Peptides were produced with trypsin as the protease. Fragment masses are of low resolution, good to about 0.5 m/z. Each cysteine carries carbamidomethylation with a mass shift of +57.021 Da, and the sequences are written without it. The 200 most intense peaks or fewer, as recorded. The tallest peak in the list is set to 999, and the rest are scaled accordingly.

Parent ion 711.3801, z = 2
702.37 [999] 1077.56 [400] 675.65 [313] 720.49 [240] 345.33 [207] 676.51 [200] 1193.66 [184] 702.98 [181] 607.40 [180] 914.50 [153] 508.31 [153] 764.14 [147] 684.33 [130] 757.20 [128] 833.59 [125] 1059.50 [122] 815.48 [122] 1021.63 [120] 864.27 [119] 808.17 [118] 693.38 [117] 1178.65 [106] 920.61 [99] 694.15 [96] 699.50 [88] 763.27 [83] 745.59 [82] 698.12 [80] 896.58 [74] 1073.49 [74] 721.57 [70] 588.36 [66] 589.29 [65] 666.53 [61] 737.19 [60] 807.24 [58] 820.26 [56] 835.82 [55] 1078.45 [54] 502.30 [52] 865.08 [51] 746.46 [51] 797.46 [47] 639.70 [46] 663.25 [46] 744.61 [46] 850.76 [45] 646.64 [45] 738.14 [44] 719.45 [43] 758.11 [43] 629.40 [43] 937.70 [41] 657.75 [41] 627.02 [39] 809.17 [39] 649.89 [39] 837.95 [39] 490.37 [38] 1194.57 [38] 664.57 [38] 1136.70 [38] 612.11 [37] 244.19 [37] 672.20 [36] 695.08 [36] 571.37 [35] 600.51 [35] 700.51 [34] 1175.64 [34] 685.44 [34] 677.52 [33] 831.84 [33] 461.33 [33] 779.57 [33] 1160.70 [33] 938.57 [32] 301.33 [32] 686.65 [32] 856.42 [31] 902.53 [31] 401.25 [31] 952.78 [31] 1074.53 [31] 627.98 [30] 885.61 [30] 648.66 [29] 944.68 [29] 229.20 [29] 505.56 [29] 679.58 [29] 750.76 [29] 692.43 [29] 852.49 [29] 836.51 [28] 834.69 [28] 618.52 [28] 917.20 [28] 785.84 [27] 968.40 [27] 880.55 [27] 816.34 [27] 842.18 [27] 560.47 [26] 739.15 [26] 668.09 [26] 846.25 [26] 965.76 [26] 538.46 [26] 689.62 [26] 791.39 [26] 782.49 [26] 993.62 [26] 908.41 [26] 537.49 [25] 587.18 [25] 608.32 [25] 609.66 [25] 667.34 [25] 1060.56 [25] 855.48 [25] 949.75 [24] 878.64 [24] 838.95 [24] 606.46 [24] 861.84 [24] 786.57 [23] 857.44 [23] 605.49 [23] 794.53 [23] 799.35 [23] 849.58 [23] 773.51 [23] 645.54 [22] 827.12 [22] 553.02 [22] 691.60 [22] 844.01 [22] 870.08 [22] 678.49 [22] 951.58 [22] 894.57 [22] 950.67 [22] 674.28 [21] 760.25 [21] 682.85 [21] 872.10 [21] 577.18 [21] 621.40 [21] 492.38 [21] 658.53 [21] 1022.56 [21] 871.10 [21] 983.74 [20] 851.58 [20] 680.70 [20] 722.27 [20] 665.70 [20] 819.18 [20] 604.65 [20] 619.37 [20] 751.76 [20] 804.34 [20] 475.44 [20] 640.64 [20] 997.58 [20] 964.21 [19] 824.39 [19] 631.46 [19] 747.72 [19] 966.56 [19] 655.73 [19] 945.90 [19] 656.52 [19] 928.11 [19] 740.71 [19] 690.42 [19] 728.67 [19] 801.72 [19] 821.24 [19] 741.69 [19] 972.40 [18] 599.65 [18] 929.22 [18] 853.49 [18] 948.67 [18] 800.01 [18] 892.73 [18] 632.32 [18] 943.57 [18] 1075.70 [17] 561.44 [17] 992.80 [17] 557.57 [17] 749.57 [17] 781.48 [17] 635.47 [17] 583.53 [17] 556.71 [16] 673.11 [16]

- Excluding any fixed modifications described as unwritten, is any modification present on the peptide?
  No.

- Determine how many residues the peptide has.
  Its length is 13 residues.

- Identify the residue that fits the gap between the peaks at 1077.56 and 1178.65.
  Spacing 101.09 -> threonine (T), residue mass 101.05.

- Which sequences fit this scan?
  DLGDTSILVYTPK
Estimated probability: 99%
Not ruled out: none

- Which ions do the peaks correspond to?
  b2 = 229.20; y2 = 244.19; y3 = 345.33; b4 = 401.25; b5 = 502.30; y4 = 508.31; y5 = 607.40; y5 13C = 608.32; b7-18 = 684.33; b7-18 13C = 685.44; y6 = 720.49; y6 13C = 721.57; b8-18 = 797.46; b8 = 815.48; b8 13C = 816.34; y7 = 833.59; y7 13C = 834.69; b9 = 914.50; y8 = 920.61; y9 = 1021.63; y9 13C = 1022.56; b10-18 = 1059.50; b10-18 13C = 1060.56; b10 = 1077.56; b10 13C = 1078.45; y10 = 1136.70; y11-18 = 1175.64; b11 = 1178.65; y11 = 1193.66; y11 13C = 1194.57

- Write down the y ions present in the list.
  y2, y3, y4, y5, y6, y7, y8, y9, y10 and y11.

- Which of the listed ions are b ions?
  b2, b4, b5, b8, b9, b10 and b11.

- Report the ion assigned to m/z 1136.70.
  m/z 1136.70, ion y10, the last 10 residues (DTSILVYTPK), charge 1+.